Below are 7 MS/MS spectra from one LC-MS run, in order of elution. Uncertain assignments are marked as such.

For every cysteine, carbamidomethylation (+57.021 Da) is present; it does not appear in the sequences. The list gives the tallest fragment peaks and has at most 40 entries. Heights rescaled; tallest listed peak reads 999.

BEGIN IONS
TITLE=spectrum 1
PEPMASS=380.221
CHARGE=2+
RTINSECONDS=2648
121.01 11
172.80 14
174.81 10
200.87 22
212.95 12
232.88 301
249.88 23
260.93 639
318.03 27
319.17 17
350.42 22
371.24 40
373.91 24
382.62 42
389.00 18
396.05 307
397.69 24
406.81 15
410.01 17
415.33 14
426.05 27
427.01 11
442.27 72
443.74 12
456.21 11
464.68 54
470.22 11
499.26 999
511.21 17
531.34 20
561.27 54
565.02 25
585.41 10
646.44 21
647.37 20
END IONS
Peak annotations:
- y4, 442.27
- y5 +G, 499.26
- y6 +F, 646.44
- b2 +IF, 260.93
- b3 +G, 318.03
- a2, 232.88
- precursor-H2O++, 371.24
Putative IDs:
- IFGPVAR, moderate, 70%
- anything else, very low, 30%
Measured neutral mass: 758.427 Da

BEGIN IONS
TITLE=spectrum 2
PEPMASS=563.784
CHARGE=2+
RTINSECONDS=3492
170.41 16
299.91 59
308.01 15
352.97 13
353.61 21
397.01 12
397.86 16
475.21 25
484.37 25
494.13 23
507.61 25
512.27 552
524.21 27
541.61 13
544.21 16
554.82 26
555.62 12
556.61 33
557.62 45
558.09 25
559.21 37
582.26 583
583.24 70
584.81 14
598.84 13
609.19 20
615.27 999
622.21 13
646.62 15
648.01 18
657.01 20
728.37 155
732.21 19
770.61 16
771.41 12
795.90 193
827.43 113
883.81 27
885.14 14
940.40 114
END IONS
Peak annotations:
- y5, 615.27
- y6 +I, 728.37
- y7 +V, 827.43
- y8 +I, 940.40
- b5, 512.27
- b5-H2O, 494.13
- a5, 484.37
- precursor-H2O++, 554.82
Putative IDs:
- GEIVIPCNPK, high, 95%
Modified residues: only the fixed ones | Theoretical neutral mass: 1125.5852 Da | Matched intensity: 58% | Organism: Desulfobacula toluolica | Measured neutral mass: 1125.553 Da | Order not shown by the fragments: G1-E2, P6-K10

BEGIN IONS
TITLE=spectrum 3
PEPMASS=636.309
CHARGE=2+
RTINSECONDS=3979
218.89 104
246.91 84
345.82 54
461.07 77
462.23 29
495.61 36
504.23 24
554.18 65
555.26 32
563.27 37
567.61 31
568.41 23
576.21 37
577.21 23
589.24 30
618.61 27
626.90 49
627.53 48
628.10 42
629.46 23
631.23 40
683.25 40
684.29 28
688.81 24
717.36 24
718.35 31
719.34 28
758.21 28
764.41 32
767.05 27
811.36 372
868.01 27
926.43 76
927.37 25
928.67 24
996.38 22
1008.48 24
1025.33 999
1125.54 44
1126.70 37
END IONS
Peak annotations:
- y4, 554.18
- y5 +E, 683.25
- y6 +K, 811.36
- y7 +D, 926.43
- y8 +V, 1025.33
- b2 +FV, 246.91
- b4 +VD, 461.07
- b5 +K, 589.24
- b6 +E, 718.35
- b8 +FM, 996.38
- b9 +E, 1125.54
- y8-NH3, 1008.48
- a2, 218.89
- b4 13C, 462.23
- y7 13C, 927.37
- b9 13C, 1126.70
Putative IDs:
- FVVDKEFMEK, very high, 99%
Modified residues: none | Theoretical neutral mass: 1270.6268 Da | Matched intensity: 73% | Organism: Desulfobacula toluolica | Measured neutral mass: 1270.603 Da | Order not shown by the fragments: F1-V2, F7-M8

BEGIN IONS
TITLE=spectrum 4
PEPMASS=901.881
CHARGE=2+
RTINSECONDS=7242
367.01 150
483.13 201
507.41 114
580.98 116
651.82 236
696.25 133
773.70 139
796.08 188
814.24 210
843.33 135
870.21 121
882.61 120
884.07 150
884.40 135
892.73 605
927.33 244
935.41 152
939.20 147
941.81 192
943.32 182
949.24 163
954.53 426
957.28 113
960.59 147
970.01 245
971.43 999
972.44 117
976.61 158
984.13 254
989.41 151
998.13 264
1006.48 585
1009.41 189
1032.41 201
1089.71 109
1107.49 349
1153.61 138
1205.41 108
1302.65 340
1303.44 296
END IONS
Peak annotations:
- y5, 696.25
- y6 +F, 843.33
- y7 +Q, 971.43
- y10 +PSF, 1302.65
- y10++, 651.82
- y12++ +QD, 773.70
- b8, 960.59
- b9 +F, 1107.49
- b4-H2O, 483.13
- b7-H2O, 814.24
- b8-NH3, 943.32
- y9 or b10-NH3, 1205.41
- precursor-H2O++, 892.73
- y7 13C, 972.44
Putative IDs:
- EQQDPSFQFDFVCR, very high, 99%
Modified residues: only the fixed ones | Theoretical neutral mass: 1801.7730 Da | Matched intensity: 43% | Measured neutral mass: 1801.747 Da | Order not shown by the fragments: E1-Q2, Q3-D4, P5-F7, D10-R14

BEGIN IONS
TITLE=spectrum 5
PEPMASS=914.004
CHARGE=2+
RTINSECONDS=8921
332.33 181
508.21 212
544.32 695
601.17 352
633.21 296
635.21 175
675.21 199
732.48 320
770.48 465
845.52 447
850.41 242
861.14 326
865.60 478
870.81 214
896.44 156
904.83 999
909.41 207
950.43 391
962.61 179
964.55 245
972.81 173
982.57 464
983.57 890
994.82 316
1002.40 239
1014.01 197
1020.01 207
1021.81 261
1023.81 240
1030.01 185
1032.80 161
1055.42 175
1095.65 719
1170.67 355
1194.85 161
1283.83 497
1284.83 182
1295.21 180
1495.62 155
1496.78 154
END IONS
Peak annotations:
- y3 +KGK, 332.33
- y5 +PD, 544.32
- y7 +II, 770.48
- y9 +PD, 982.57
- y10 +L, 1095.65
- y11 +V, 1194.85
- b6, 633.21
- b7 +V, 732.48
- b8 +L, 845.52
- b11 +PDI, 1170.67
- b12 +I, 1283.83
- y9-H2O, 964.55
- precursor-H2O++, 904.83
- b12 13C, 1284.83
Putative IDs:
- LSAFDVVLPDIIPDKGK, high, 90%
Modified residues: none | Theoretical neutral mass: 1826.0190 Da | Matched intensity: 47% | Organism: Desulfobacula toluolica | Measured neutral mass: 1825.993 Da | Order not shown by the fragments: L1-V6, P9-D10, P13-D14, K15-K17

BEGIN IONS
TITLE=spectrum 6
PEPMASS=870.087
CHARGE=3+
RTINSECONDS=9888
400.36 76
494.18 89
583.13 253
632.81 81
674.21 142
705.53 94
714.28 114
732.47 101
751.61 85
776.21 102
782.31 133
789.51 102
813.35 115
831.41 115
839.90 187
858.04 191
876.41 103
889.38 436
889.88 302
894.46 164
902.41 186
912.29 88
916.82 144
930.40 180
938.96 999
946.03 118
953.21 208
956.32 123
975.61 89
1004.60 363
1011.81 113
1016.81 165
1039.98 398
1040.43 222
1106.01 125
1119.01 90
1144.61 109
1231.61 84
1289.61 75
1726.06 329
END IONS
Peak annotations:
- y8, 894.46
- y12++, 632.81
- y15++ +EVA, 782.31
- y16++ +D, 839.90
- y17++ +V, 889.38
- y18++ +V, 938.96
- y19++ +M, 1004.60
- y20++ +A, 1039.98
- y22++ +SA, 1119.01
- y23+++ +E, 789.51
- b7, 732.47
- b8 +V, 831.41
- b9 +V, 930.40
- b17++, 858.04
- b19++ +VP, 956.32
- y4-H2O, 494.18
- y8-H2O, 876.41
- y9-H2O, 975.61
- b6-H2O, 583.13
- b7-H2O, 714.28
- b8-H2O, 813.35
- b9-H2O, 912.29
- a9, 902.41
Putative IDs:
- EIESAAMVVDEVAEAAVVPVSHDIK, high, 90%
Modified residues: none | Theoretical neutral mass: 2607.3102 Da | Matched intensity: 65% | Organism: Desulfobacula toluolica | Measured neutral mass: 2607.239 Da | Order not shown by the fragments: E1-I2, S4-A5, E11-A13, E14-V17, V18-P19, V20-K25

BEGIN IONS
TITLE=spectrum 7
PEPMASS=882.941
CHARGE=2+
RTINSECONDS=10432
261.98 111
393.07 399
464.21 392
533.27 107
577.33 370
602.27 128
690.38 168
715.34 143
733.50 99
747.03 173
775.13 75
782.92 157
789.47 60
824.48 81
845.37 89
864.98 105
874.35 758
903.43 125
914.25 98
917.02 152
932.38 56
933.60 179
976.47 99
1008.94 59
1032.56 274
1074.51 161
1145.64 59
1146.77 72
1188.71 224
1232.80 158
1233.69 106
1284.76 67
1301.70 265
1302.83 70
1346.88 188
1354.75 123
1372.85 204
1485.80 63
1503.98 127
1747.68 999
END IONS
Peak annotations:
- y2 +DK, 261.98
- y3 +M, 393.07
- y4 +A, 464.21
- y5 +L, 577.33
- y6 +I, 690.38
- y7 +V, 789.47
- y8 +N, 903.43
- y9 +E, 1032.56
- y10 +L, 1145.64
- y11 +S, 1232.80
- y12 +N, 1346.88
- y14++ +AF, 782.92
- b5, 533.27
- b7 +SL, 733.50
- b9 +EN, 976.47
- b11 +VI, 1188.71
- b12 +L, 1301.70
- b13 +A, 1372.85
- b14 +M, 1503.98
- b6-H2O, 602.27
- b7-H2O, 715.34
- b8-NH3, 845.37
- b12-NH3, 1284.76
- b13-H2O, 1354.75
- b14-H2O, 1485.80
- precursor-H2O++, 874.35
- y11 13C, 1233.69
- b12 13C, 1302.83
Putative IDs:
- ISAFNSLENVILAMDK, very high, 99%
Modified residues: none | Theoretical neutral mass: 1763.9128 Da | Matched intensity: 70% | Organism: Desulfobacula toluolica | Measured neutral mass: 1763.867 Da | Order not shown by the fragments: I1-S2, A3-F4, D15-K16

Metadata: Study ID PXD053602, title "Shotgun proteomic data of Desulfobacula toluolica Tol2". The sample material stems from Desulfobacula toluolica Tol2. Sample details: strain: Tol2; material: cells. The protease here was trypsin. The mass spectrometer used for acquisition was Bruker Daltonics amaZon series. Fragment masses are of low resolution, good to about 0.5 m/z.